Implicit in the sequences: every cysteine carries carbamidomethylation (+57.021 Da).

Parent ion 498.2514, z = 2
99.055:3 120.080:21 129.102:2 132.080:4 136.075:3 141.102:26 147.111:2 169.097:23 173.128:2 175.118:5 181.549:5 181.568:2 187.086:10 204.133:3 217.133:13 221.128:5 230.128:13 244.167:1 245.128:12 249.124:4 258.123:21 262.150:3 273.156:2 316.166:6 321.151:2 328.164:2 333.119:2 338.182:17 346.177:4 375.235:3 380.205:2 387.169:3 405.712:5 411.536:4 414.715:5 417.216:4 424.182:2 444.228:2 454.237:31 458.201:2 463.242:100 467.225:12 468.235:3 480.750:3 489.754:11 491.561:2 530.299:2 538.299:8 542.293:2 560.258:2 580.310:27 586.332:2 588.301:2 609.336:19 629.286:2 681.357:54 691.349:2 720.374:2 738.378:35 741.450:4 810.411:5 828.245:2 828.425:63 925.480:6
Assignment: AWEAYLSR 99%
Molecular formula: C46H66N12O13 | Mass error: +1.0 ppm | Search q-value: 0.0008 | Protein match: Uridine 5'-monophosphate synthase (Umps, P13439) | Residues: 470-477 | Measured neutral mass: 994.488 Da | Order taken from the database: A1-W2
Annotated peaks: 175.118 -> y1, 262.150 -> y2, 375.235 -> y3, 538.299 -> y4, 609.336 -> y5, 738.378 -> y6, 258.123 -> b2, 387.169 -> b3, 458.201 -> b4, 245.128 -> y2-NH3, 720.374 -> y6-H2O, 230.128 -> a2, 136.075 -> immonium Y

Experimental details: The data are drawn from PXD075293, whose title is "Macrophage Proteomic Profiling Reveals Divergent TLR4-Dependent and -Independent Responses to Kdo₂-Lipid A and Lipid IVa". Derived from Mus musculus. The sample: strain: immortalized bone-marrow-derived macrophages (iBMDM); material: cells; genotype: wild type; treatment: Pam3CSK4 priming then transfected Kdo2-lipid A (double stimulation); time: 6 h priming then 24 h transfection. Proteins were proteolysed with trypsin. Acquired on LTQ Orbitrap Elite with HCD.